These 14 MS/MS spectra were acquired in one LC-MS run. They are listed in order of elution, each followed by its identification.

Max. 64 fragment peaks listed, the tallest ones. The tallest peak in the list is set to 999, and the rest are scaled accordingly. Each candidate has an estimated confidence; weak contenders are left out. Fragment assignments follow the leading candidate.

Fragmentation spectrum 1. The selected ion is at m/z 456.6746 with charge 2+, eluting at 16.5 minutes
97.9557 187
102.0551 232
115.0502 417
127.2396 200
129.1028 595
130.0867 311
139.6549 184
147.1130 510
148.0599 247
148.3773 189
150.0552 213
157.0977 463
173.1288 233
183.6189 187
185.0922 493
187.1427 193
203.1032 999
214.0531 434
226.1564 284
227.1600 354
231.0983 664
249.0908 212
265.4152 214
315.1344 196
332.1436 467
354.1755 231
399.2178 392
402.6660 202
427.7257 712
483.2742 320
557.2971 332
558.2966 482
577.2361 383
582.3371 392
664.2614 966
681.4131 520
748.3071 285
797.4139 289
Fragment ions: y1 = 147.1130; y4 = 577.2361; y5 = 664.2614; b2 = 249.0908; y1-H2O = 129.1028; y1-NH3 = 130.0867; y3-NH3 = 332.1436; b2-CH4SO = 185.0922
Best match: TM[+15.9949]SC[+125.0477]SDK - 90%

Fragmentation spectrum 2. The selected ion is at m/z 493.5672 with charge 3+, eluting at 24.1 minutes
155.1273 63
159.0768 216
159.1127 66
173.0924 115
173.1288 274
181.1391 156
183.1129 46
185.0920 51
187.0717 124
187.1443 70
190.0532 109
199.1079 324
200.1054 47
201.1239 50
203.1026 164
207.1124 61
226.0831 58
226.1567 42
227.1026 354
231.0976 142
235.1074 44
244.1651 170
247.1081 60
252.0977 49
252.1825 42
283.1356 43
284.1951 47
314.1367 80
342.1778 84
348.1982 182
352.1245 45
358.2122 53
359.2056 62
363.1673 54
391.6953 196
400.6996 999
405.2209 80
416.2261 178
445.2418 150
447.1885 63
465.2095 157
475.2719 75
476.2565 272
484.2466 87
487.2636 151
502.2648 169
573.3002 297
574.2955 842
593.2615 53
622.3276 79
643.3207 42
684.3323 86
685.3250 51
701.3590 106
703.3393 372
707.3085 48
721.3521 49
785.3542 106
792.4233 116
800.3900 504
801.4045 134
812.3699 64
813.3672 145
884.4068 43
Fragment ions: y2 = 244.1651; y3 = 358.2122; y4 = 445.2418; y5 = 502.2648; y6 = 573.3002; y7 = 701.3590; b2 = 231.0976; b5 = 593.2615; b6 = 707.3085; y2-H2O = 226.1567; y5-H2O = 484.2466; y7-NH3 = 684.3323; y7-H2O²⁺ = 342.1778; b4-H2O = 447.1885; a2 = 203.1026
Best match: TESFQNAQAGSNPK - 99%
Error: +0.0 ppm
Cleavages seen: 9 of 13
Organism: Homo sapiens

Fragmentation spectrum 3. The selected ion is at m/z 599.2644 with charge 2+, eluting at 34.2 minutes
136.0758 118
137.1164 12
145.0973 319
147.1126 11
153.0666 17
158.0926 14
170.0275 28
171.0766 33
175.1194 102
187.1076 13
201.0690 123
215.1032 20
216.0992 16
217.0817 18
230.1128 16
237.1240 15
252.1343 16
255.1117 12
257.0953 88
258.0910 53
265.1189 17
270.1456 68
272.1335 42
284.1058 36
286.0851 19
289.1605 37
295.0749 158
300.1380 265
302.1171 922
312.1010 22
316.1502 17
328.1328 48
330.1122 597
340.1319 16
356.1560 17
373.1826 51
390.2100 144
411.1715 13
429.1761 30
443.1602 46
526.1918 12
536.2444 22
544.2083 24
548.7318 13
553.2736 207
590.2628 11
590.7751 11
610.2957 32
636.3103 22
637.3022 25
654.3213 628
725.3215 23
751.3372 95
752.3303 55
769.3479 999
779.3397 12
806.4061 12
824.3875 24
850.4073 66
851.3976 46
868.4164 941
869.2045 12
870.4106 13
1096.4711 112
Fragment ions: y1 = 175.1194; y2 = 289.1605; y3 = 390.2100; y4 = 553.2736; y5 = 654.3213; y6 = 769.3479; y7 = 868.4164; y8 = 1096.4711; b2 = 330.1122; b3 = 429.1761; b4 = 544.2083; y1-NH3 = 158.0926; y2-NH3 = 272.1335; y3-NH3 = 373.1826; y4-NH3 = 536.2444; y5-H2O = 636.3103; y6-H2O = 751.3372; y7-H2O = 850.4073; y7-NH3 = 851.3976; b2-H2O = 312.1010; b3-H2O = 411.1715; b4-H2O = 526.1918; a2 = 302.1171; p-H2O²⁺ = 590.2628; internal VD-CO = 187.1076; internal VD = 215.1032; internal TN = 216.0992; internal DT = 217.0817; internal TY-CO = 237.1240; internal TY = 265.1189; internal C[+125.0477]V-CO = 300.1380; internal VDT = 316.1502; internal C[+125.0477]V = 328.1328; internal C[+125.0477]VD = 443.1602; imm Y = 136.0758
Best match: TC[+125.0477]VDTYTNR - 90%
Organism: Homo sapiens

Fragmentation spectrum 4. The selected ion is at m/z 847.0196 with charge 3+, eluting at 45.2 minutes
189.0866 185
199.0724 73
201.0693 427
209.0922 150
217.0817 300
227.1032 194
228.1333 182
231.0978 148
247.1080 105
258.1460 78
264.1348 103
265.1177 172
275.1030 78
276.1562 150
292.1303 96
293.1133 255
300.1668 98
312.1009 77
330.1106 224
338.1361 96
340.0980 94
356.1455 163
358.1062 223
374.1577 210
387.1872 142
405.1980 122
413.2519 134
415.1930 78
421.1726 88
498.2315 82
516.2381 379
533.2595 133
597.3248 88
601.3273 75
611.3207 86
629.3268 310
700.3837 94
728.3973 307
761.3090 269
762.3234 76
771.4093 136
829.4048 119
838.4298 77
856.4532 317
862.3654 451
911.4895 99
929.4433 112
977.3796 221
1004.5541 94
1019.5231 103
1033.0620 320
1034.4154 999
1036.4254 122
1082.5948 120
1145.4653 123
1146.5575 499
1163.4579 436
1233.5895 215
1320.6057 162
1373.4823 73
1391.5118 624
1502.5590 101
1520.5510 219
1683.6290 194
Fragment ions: y2 = 276.1562; y3 = 405.1980; y4 = 533.2595; y5 = 761.3090; y6 = 862.3654; y7 = 977.3796; y8 = 1034.4154; y9 = 1163.4579; y10 = 1391.5118; y11 = 1520.5510; y12 = 1683.6290; b2 = 217.0817; b4 = 516.2381; b5 = 629.3268; b6 = 728.3973; b7 = 856.4532; b8 = 1019.5231; y2-H2O = 258.1460; y3-H2O = 387.1872; y10-H2O = 1373.4823; y11-H2O = 1502.5590; b2-H2O = 199.0724; b4-H2O = 498.2315; b5-H2O = 611.3207; b7-H2O = 838.4298; a2 = 189.0866; a5 = 601.3273; internal VQ = 228.1333; internal QY-CO = 264.1348; internal YE-CO = 265.1177; internal YE-H2O = 275.1030; internal QY = 292.1303; internal YE = 293.1133; internal GK[+114.0429] = 300.1668; internal TC[+125.0477]-H2O = 312.1009; internal TC[+125.0477] = 330.1106; internal EC[+125.0477]-H2O = 340.0980; internal EC[+125.0477] = 358.1062; internal GK[+114.0429]I = 413.2519; internal DGK[+114.0429] = 415.1930; internal QYE = 421.1726
Best match: TDGK[+114.0429]IVQYEC[+125.0477]EGDTC[+125.0477]QEEK - 90%
Organism: Homo sapiens

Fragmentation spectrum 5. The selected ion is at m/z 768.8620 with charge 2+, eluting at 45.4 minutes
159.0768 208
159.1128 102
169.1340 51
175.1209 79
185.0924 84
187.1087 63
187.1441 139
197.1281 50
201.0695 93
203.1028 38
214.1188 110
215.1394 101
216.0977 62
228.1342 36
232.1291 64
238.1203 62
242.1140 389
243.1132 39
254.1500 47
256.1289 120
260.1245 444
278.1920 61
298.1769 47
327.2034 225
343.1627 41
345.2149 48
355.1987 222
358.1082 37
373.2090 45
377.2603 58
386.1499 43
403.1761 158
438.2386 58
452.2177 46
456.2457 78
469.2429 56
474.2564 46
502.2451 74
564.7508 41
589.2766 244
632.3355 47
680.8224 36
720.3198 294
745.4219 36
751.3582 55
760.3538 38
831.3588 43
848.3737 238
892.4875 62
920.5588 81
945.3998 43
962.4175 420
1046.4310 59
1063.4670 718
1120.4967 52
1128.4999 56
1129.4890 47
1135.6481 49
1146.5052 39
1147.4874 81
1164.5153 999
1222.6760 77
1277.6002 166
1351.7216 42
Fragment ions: y1 = 175.1209; y2 = 403.1761; y3 = 502.2451; y4 = 589.2766; y5 = 720.3198; y6 = 848.3737; y7 = 962.4175; y8 = 1063.4670; y9 = 1164.5153; y10 = 1277.6002; b2 = 159.0768; b3 = 260.1245; b4 = 373.2090; b5 = 474.2564; y2-NH3 = 386.1499; y7-NH3 = 945.3998; y9-H2O = 1146.5052; y9-NH3 = 1147.4874; y11-H2O²⁺ = 680.8224; b3-H2O = 242.1140; b4-H2O = 355.1987; b5-H2O = 456.2457; a3 = 232.1291; a4 = 345.2149; p-NH3²⁺ = 760.3538; internal SV-CO = 159.1128; internal TT-H2O = 185.0924; internal SV = 187.1087; internal TL-CO = 187.1441; internal TL-H2O = 197.1281; internal TT = 203.1028; internal TL = 215.1394; internal TN = 216.0977
Best match: TGTLTTNQMSVC[+125.0477]R - 90%

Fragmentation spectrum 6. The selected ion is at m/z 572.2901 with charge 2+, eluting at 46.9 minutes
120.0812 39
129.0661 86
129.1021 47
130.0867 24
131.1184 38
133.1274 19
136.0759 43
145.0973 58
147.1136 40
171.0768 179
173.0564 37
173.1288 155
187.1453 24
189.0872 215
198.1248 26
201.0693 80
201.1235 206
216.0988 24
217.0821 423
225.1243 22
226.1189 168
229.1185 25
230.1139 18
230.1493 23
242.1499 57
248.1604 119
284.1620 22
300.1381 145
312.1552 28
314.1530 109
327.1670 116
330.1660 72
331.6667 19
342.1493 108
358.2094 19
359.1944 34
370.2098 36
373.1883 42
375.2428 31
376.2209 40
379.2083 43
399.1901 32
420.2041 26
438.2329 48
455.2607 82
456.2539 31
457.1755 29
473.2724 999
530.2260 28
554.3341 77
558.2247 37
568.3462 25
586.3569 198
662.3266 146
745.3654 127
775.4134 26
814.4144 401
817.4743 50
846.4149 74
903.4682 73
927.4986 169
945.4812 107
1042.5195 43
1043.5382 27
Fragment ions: y1 = 147.1136; y2 = 248.1604; y3 = 376.2209; y4 = 473.2724; y5 = 586.3569; y6 = 814.4144; y7 = 927.4986; y8 = 1042.5195; b2 = 217.0821; b3 = 330.1660; b4 = 558.2247; y1-H2O = 129.1021; y1-NH3 = 130.0867; y2-H2O = 230.1493; y3-H2O = 358.2094; y3-NH3 = 359.1944; y4-H2O = 455.2607; y5-H2O = 568.3462; b3-H2O = 312.1552; a2 = 189.0872; a4 = 530.2260; internal PQ-CO = 198.1248; internal DI-CO = 201.1235; internal PQ = 226.1189; internal DI = 229.1185; internal QT = 230.1139; internal IC[+125.0477]-CO = 314.1530; internal PQT = 327.1670; internal IC[+125.0477] = 342.1493; internal DIC[+125.0477] = 457.1755
Best match: TDIC[+125.0477]IPQTK - 90%
Organism: Homo sapiens

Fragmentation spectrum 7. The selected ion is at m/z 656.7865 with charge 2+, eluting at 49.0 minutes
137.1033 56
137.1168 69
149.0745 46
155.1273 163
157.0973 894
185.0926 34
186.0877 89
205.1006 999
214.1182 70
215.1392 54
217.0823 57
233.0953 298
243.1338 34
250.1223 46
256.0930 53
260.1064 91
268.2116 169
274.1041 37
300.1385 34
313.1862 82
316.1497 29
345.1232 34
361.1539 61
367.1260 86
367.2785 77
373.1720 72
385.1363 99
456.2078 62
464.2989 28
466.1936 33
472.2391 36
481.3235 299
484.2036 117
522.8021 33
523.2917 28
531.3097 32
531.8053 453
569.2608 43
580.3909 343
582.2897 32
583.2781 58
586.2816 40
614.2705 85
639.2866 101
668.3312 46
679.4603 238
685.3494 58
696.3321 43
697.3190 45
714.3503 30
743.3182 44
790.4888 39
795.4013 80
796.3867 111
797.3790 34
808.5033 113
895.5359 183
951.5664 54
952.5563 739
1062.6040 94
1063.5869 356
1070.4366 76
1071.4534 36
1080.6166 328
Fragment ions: y4 = 614.2705; y5 = 743.3182; y7 = 1070.4366; b2 = 243.1338; a2 = 215.1392
Best match: LEC[+125.0477]VEPNC[+125.0477]R - 90%

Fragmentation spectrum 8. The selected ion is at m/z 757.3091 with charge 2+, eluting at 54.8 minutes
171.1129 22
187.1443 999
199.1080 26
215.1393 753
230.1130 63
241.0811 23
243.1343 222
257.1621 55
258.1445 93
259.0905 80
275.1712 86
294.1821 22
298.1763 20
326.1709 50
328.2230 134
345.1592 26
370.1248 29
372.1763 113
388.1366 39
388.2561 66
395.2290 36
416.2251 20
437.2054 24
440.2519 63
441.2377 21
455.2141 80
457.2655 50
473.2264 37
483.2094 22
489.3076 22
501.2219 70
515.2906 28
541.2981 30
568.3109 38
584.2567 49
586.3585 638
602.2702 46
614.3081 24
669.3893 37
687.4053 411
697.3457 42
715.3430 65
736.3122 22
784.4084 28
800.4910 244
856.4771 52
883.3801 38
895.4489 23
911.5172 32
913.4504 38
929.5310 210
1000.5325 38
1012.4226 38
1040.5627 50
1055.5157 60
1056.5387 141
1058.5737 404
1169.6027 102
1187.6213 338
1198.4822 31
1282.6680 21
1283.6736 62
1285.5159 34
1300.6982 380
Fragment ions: y5 = 736.3122; y6 = 883.3801; y7 = 1012.4226; y9 = 1198.4822; y10 = 1285.5159
Best match: NNSGEEFDC[+125.0477]AFR - 90%
Organism: Homo sapiens
Apparently also in the isolation window: TILEEEITPTIQK, 2+, precursor 757.92. Ions: b2 = 215.1393; y2 = 275.1712; b3 = 328.2230; y3 = 388.2561; b4 = 457.2655; y4 = 489.3076; y5 = 586.3585; y6 = 687.4053; y7 = 800.4910; y8 = 929.5310; y9 = 1058.5737; y10 = 1187.6213; y11 = 1300.6982

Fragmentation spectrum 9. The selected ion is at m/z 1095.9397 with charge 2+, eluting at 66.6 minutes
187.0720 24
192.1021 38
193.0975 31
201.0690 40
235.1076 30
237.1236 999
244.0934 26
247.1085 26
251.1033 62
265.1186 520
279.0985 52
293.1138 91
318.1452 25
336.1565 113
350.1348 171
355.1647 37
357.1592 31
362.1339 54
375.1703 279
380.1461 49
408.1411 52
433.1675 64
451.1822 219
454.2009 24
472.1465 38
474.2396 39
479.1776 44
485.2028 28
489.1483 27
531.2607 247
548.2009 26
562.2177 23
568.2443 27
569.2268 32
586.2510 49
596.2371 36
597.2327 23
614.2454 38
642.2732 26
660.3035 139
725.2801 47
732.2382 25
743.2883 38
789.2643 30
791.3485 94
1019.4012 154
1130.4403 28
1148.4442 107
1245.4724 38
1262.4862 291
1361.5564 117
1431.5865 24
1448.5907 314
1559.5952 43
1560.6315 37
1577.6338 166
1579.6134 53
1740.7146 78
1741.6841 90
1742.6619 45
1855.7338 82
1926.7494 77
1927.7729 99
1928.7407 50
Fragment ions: y2 = 375.1703; y3 = 474.2396; y4 = 531.2607; y5 = 660.3035; y6 = 791.3485; y7 = 1019.4012; y8 = 1148.4442; y9 = 1262.4862; y10 = 1361.5564; y11 = 1448.5907; y12 = 1577.6338; y14 = 1855.7338; y15 = 1926.7494; b2 = 265.1186; b3 = 336.1565; b4 = 451.1822; b5 = 614.2454; b6 = 743.2883; y2-H2O = 357.1592; y8-H2O = 1130.4403; y9-NH3 = 1245.4724; b2-H2O = 247.1085; b3-H2O = 318.1452; b5-H2O = 596.2371; b6-H2O = 725.2801; a2 = 237.1236; a5 = 586.2510; internal AD = 187.0720; internal YA = 235.1076; internal NE = 244.0934; internal DY-CO = 251.1033; internal DY = 279.0985; internal YE = 293.1138; internal YAD = 350.1348; internal YES-H2O = 362.1339; internal YES = 380.1461; internal DYE = 408.1411; internal ADYE = 479.1776; internal EC[+125.0477]M = 489.1483
Best match: TYADYESVNEC[+125.0477]MEGVC[+125.0477]K - 90%
Organism: Homo sapiens

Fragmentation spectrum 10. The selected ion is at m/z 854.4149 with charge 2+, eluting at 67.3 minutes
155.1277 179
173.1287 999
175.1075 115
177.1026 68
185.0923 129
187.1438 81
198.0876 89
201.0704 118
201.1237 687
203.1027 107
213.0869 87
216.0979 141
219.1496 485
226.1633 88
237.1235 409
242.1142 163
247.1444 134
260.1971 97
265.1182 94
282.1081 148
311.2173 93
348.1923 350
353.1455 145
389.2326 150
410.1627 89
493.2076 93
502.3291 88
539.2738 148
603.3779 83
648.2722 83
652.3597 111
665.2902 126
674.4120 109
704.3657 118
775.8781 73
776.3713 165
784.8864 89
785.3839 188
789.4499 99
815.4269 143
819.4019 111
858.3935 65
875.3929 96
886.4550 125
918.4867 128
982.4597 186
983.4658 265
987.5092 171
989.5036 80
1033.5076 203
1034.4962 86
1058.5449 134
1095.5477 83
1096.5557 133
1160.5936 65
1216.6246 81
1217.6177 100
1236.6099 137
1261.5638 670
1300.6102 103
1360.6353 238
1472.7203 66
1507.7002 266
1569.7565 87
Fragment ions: y2 = 260.1971; y4 = 502.3291; y5 = 603.3779; y6 = 674.4120; y8 = 918.4867; y9 = 1033.5076; y10 = 1261.5638; y11 = 1360.6353; y12 = 1507.7002; b2 = 201.1237; b3 = 348.1923; a2 = 173.1287
Best match: TVFVC[+125.0477]DEDATLELK - 90%
Organism: Homo sapiens

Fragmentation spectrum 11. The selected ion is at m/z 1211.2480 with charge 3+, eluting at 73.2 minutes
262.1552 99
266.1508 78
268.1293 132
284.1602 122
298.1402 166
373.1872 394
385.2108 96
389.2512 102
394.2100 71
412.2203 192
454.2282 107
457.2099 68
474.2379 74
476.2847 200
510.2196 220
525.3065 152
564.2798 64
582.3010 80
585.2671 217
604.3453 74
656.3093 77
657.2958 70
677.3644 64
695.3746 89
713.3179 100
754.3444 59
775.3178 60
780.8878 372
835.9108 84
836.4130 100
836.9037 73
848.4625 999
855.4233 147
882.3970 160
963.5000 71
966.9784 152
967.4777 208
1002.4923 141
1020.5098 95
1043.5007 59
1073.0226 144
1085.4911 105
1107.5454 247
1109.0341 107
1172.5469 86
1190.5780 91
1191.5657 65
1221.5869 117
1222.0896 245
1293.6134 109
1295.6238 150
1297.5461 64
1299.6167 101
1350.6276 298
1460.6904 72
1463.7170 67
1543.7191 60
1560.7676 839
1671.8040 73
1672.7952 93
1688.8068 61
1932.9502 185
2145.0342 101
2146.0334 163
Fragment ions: y2 = 389.2512; y3 = 476.2847; y4 = 604.3453; y6 = 848.4625; y7 = 963.5000; y8 = 1020.5098; y9 = 1107.5454; y11 = 1293.6134; y12 = 1350.6276; y13 = 1463.7170; y14 = 1560.7676; y14²⁺ = 780.8878; y15 = 1688.8068; y17 = 1932.9502; y17²⁺ = 966.9784; y19 = 2145.0342; y19²⁺ = 1073.0226; y22²⁺ = 1221.5869; b4 = 385.2108; b11 = 1043.5007; b12 = 1190.5780; y8-H2O = 1002.4923; y15-NH3 = 1671.8040; y15-H2O²⁺ = 835.9108; y15-NH3²⁺ = 836.4130; b3-H2O = 268.1293; b5-H2O = 454.2282; b7-H2O = 695.3746; b12-H2O = 1172.5469; internal PVS-H2O = 266.1508; internal PVS = 284.1602; internal PEA = 298.1402; internal PFQ = 373.1872; internal PVSQ = 412.2203; internal PDPF = 457.2099; internal PEAPD = 510.2196; internal PVSQL = 525.3065; internal PDPFQ = 585.2671; y17²⁺ isotope = 967.4777; y22²⁺ isotope = 1222.0896; y15-NH3 isotope = 1672.7952; y19 isotope = 2146.0334
Best match: STPVSQLGSADFPEAPDPFQPLGADSGDPFQSK[GG]K - 98%
Error: +3.0 ppm
Cleavages seen: 17 of 33
Organism: Homo sapiens

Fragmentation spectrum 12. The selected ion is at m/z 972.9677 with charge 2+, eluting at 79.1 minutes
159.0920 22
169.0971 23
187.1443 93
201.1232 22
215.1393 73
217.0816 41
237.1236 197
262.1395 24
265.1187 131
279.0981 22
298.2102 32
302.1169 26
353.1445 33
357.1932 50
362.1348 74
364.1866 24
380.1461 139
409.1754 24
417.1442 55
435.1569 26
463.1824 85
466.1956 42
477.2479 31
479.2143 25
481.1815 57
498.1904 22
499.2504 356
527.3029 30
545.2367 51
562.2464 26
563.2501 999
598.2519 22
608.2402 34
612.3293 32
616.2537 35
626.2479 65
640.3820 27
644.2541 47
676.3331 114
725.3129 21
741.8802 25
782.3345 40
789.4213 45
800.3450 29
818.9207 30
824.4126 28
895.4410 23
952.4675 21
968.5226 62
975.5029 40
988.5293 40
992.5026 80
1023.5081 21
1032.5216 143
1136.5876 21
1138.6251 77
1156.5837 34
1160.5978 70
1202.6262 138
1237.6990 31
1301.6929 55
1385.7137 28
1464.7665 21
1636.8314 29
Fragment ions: y2 = 262.1395; y3 = 409.1754; y4 = 466.1956; y5 = 563.2501; y6 = 676.3331; y7 = 789.4213; y8 = 975.5029; y9 = 1032.5216; y11 = 1202.6262; y12 = 1301.6929; y13 = 1464.7665; b2 = 265.1187; b3 = 380.1461; b5 = 644.2541; b7 = 800.3450; y5-CH4SO = 499.2504; y5-H2O = 545.2367; y9-CH4SO = 968.5226; y11-CH4SO = 1138.6251; y12-CH4SO = 1237.6990; b3-H2O = 362.1348; b4-H2O = 463.1824; b5-H2O = 626.2479; b6-H2O = 725.3129; b7-H2O = 782.3345; a2 = 237.1236; internal DT = 217.0816; internal YD = 279.0981; internal PGM[Oxidation] = 302.1169; internal IGW = 357.1932; internal TYV = 364.1866; internal PGM[Oxidation]D = 417.1442; internal DTYV = 479.2143; imm W = 159.0920
Best match: TYDTYVGIGWLIPGM[Oxidation]DK - 90%
Error: -6.7 ppm
Cleavages seen: 14 of 16
Organism: Homo sapiens

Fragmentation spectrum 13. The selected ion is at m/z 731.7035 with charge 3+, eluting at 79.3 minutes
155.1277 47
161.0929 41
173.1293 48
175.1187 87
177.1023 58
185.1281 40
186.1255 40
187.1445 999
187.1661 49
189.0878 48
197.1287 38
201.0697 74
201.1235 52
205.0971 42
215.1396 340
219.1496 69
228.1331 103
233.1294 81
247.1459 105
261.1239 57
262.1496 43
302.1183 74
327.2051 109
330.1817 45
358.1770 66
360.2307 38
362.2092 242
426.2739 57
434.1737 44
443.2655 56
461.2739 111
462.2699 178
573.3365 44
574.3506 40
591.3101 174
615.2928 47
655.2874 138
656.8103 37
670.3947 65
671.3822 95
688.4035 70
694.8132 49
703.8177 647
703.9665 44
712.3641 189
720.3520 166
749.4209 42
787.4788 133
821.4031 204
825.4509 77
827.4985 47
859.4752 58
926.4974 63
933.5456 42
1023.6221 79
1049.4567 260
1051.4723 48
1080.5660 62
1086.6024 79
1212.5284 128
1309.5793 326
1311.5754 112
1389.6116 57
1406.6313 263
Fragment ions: y1 = 175.1187; y2 = 262.1496; y4 = 462.2699; y5 = 591.3101; y6 = 720.3520; y7 = 821.4031; y8 = 1049.4567; y9 = 1212.5284; y10 = 1309.5793; y10²⁺ = 655.2874; y11 = 1406.6313; y11²⁺ = 703.8177; b2 = 215.1396; b3 = 362.2092; b4 = 461.2739; b5 = 574.3506; b6 = 688.4035; b7 = 787.4788; y11-NH3 = 1389.6116; y11-H2O²⁺ = 694.8132; b2-H2O = 197.1287; b4-H2O = 443.2655; b6-H2O = 670.3947; b6-NH3 = 671.3822; a2 = 187.1445; internal SL-CO = 173.1293; internal SL = 201.1235; internal FV-CO = 219.1496; internal LN = 228.1331; internal PY-CO = 233.1294; internal FV = 247.1459; internal PY = 261.1239; internal VLN = 327.2051; internal PPY = 358.1770; internal LFV = 360.2307; internal VLNV = 426.2739
Best match: TLFVLNVPPYC[+125.0477]TEESLSR - 90%
Organism: Homo sapiens

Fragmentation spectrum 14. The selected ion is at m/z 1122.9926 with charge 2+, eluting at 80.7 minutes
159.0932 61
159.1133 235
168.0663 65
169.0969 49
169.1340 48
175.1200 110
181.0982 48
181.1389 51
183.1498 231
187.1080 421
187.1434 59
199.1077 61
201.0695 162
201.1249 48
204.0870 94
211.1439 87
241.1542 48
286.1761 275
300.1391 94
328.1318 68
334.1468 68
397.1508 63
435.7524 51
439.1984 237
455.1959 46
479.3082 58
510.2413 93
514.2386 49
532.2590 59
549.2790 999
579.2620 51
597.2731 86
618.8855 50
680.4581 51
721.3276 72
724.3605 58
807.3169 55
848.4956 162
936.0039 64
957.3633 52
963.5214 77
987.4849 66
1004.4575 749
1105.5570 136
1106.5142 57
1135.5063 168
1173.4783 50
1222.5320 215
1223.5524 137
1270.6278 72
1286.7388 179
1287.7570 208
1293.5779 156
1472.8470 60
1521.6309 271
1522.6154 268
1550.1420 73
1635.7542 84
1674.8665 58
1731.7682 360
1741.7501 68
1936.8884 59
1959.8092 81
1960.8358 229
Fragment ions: y1 = 175.1200; y4 = 549.2790; y6 = 721.3276; y8 = 1004.4575; y9 = 1135.5063; y10 = 1222.5320; y11 = 1293.5779; y12 = 1521.6309; y14 = 1731.7682; y15 = 1959.8092; b2 = 187.1080; b3 = 286.1761; b4 = 514.2386; b6 = 724.3605; y4-NH3 = 532.2590; b2-H2O = 169.0969; a2 = 159.1133; internal PI-CO = 183.1498; internal PI = 211.1439; internal VC[+125.0477]-CO = 300.1391; internal VC[+125.0477] = 328.1318; internal C[+125.0477]PI = 439.1984; internal PIC[+125.0477]A = 510.2413; internal PIC[+125.0477]AS = 597.2731; imm W = 159.0932
Best match: SVVC[+125.0477]PIC[+125.0477]ASMPWGDPNYR - 90%
Organism: Homo sapiens

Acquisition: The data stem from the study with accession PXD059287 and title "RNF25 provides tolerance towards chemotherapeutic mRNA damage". The sample originates from Homo sapiens. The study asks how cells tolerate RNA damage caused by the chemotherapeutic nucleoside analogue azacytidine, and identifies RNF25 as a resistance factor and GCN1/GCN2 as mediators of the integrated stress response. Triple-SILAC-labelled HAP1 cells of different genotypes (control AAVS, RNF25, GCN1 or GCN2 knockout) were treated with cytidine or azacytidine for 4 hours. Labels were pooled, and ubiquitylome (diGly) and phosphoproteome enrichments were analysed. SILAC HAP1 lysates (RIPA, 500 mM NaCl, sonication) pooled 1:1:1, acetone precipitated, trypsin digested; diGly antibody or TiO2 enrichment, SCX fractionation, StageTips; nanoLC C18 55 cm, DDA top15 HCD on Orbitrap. Protease for the digest: trypsin. The mass spectrometer used was Q Exactive Plus, with HCD as the fragmentation method.